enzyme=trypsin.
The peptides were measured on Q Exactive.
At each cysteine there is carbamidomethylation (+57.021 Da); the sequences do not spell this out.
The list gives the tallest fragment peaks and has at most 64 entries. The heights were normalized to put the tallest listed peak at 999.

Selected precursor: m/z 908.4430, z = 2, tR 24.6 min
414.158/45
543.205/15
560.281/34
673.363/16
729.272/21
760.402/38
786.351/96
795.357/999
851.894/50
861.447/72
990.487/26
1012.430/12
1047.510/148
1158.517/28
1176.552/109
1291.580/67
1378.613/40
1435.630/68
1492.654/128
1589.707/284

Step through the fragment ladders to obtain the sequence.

Precursor m/z 908.4430 at 2+ works out to 1814.871 Da neutral mass.

The y series is read from the C-terminus and starts from water plus a proton (19.018):
y? 560.281: +541.263 = a gap, not read here
y? 673.363: +113.082 = L/I
y? 760.402: +87.039 = S
y? 861.447: +101.045 = T
y? 990.487: +129.040 = E
y? 1047.510: +57.023 = G
y? 1176.552: +129.042 = E
y? 1291.580: +115.028 = D
y? 1378.613: +87.033 = S
y? 1435.630: +57.017 = G
y? 1492.654: +57.024 = G
y? 1589.707: +97.053 = P
From the last y ion up to MH+: 226.17 = a gap consistent with L/I + L/I

Together the steps give [226.17 Da]PGGSDEGETSL[541.263 Da], with each open stretch written as its mass. L stands for leucine or isoleucine, which have the same mass.

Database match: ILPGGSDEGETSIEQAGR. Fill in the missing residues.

226.17: IL, 226.168 by calculation
541.263: EQAGR, 541.261 by calculation
Calculated mass 1814.865 Da; observed 1814.871 Da.

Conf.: 99%
Matched peaks: y5 (560.28); y6 (673.36); y7 (760.40); y8 (861.45); y9 (990.49); y10 (1047.51); y11 (1176.55); y12 (1291.58); y13 (1378.61); y14 (1435.63); y15 (1492.65); y16 (1589.71); y16^2+ (795.36); y17^2+ (851.89); y16-H2O^2+ (786.35); int. PGGSDE (543.21)